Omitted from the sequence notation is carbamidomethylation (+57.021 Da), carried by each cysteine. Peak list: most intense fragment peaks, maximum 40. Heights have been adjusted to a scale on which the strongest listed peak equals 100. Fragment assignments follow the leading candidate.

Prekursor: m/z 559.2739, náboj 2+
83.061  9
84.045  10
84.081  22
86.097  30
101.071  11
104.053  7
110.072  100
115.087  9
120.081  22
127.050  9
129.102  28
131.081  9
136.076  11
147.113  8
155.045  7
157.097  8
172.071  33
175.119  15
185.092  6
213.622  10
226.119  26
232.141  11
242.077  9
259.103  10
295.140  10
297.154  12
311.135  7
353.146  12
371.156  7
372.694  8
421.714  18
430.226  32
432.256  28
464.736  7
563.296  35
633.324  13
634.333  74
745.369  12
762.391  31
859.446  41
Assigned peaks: [(175.119, "y1 +R"), (232.141, "y2 +G"), (432.256, "y4 +SL"), (563.296, "y5 +M"), (634.333, "y6 +A"), (762.391, "y7 +Q"), (859.446, "y8 +P"), (430.226, "y8 2+"), (172.071, "b2 +GN"), (259.103, "b3 +S"), (745.369, "y7-NH3"), (372.694, "y7-H2O 2+"), (421.714, "y8-NH3 2+"), (464.736, "y9-H2O 2+"), (155.045, "b2-NH3"), (242.077, "b3-NH3"), (157.097, "int(SP-CO)"), (185.092, "int(SP)"), (226.119, "int(PQ)"), (297.154, "int(PQA)"), (84.045, "imm. Q-NH3"), (86.097, "imm. L/I"), (101.071, "imm. Q"), (104.053, "imm. M")]
Call: GNSPQAMSLGR [0.99]
Modified residues: none | Theoretical neutral mass: 1116.5346 Da | Error: -1.2 ppm | Share of listed intensity explained: 63% | Bonds covered: 8 of 10 | Source protein: Vinculin (DPMN_012852, A0A9D4N7T8) | Species: Dreissena polymorpha | Observed mass: 1116.533 Da | Order not shown by the fragments: G1-N2, S8-L9

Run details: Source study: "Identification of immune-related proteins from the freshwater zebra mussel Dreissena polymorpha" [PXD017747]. Sample source (organism): Dreissena polymorpha. Cleavage enzyme: trypsin. The spectra were recorded on Q Exactive HF.